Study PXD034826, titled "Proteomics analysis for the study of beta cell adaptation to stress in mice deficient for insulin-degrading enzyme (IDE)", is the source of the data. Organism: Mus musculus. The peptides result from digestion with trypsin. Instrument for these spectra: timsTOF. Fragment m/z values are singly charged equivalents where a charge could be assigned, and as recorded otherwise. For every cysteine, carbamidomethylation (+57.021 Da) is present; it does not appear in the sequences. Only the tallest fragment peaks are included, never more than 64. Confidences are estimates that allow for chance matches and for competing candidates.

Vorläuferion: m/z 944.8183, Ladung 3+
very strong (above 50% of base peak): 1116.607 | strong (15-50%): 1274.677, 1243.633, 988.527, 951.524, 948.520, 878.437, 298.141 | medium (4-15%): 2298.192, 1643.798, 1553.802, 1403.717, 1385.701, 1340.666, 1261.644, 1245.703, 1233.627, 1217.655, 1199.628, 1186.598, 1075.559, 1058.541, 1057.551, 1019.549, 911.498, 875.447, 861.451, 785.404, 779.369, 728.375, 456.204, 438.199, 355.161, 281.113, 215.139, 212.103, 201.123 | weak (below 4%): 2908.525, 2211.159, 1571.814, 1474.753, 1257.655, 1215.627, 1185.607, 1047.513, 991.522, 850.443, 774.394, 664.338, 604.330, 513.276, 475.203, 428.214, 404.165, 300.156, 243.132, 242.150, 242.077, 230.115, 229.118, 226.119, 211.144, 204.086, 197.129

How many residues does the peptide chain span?
Its length is 25 residues.

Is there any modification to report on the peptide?
No, none.

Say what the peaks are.
y2 +DF 281.113; y5 +PLL 604.330; y8 +STR 948.520; y9 +A 1019.549; y10 +P 1116.607; y11 +T 1217.655; y12 +G 1274.677; y13 +E 1403.717; y14 +A 1474.753; y15 +P 1571.814; b2 +TL 215.139; b6 728.375; b7 +F 875.447; b8 +L 988.527; b9 +S 1075.559; b10 +W 1261.644; y12-NH3 1257.655; y13-H2O 1385.701; y15-H2O 1553.802; y21-NH3++ 1186.598; b2-H2O 197.129; b9-H2O 1057.551; b9-NH3 1058.541; b10-H2O 1243.633; b11-H2O 1340.666; internal LS 201.123; internal PL 211.144; internal TQ-H2O 212.103; internal LD 229.118; internal TQ 230.115; internal PAE 298.141; internal PAEG 355.161; internal PASTR 513.276

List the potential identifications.
TLTQFHFLSWPAEGTPASTRPLLDF
Probability: 99%

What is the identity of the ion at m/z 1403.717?
You are looking at y13 at m/z 1403.717, which corresponds to the last 13 residues (EGTPASTRPLLDF), charge 1+.

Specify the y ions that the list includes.
y2, y5, y8, y9, y10, y11, y12, y13, y14 and y15.